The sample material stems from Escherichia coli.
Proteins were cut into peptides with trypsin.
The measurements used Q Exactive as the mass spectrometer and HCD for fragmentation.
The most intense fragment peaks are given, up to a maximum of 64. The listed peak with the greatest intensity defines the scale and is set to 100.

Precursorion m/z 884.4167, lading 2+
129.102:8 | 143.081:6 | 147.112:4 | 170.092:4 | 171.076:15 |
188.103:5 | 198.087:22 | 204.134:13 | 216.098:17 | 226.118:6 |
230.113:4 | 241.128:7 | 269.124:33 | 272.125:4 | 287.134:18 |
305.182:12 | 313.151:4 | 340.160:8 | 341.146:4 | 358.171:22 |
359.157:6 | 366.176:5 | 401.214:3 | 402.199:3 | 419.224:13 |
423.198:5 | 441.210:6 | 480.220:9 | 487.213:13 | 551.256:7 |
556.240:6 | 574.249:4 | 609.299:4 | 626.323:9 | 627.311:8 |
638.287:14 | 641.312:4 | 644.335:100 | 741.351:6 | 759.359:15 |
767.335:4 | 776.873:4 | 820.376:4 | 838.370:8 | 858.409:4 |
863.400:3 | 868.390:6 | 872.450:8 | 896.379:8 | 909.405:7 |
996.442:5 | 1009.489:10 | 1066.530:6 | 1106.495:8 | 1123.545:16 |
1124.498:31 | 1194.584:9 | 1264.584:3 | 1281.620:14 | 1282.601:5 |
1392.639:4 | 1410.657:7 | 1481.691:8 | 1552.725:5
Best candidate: (+57.02)-ASAAESAGGHLDPQNTGK
Confidence in the match: 80%
Could also be: anything else - 20%
What each peak is: {"y1 +K": 147.112, "y2 +G": 204.134, "y3 +T": 305.182, "y4 +N": 419.224, "y6 +PQ": 644.335, "y7 +D": 759.359, "y8 +L": 872.450, "y10 +GH": 1066.530, "y11 +G": 1123.545, "y12 +A": 1194.584, "y13 +S": 1281.620, "y13++": 641.312, "y14 +E": 1410.657, "y15 +A": 1481.691, "y15++": 741.351, "y16 +A": 1552.725, "y16++": 776.873, "y17++ +S": 820.376, "b2 +(+57.02)-AS": 216.098, "b3 +A": 287.134, "b4 +A": 358.171, "b5 +E": 487.213, "b6 +S": 574.249, "b10": 896.379, "b12 +LD": 1124.498, "y1-H2O": 129.102, "y4-H2O": 401.214, "y4-NH3": 402.199, "y6-H2O": 626.323, "y6-NH3": 627.311, "y13-NH3": 1264.584, "y14-H2O": 1392.639, "b2-H2O": 198.087, "b3-H2O": 269.124, "b4-H2O": 340.160, "b6-H2O": 556.240, "b12-H2O": 1106.495, "a2": 188.103, "a10": 868.390, "int. AA": 143.081, "int. PQ": 226.118, "int. SAA": 230.113, "int. AAE": 272.125, "int. DPQ": 341.146, "int. SAAE": 359.157, "int. HLD": 366.176, "int. GHLD": 423.198, "int. PQNT": 441.210}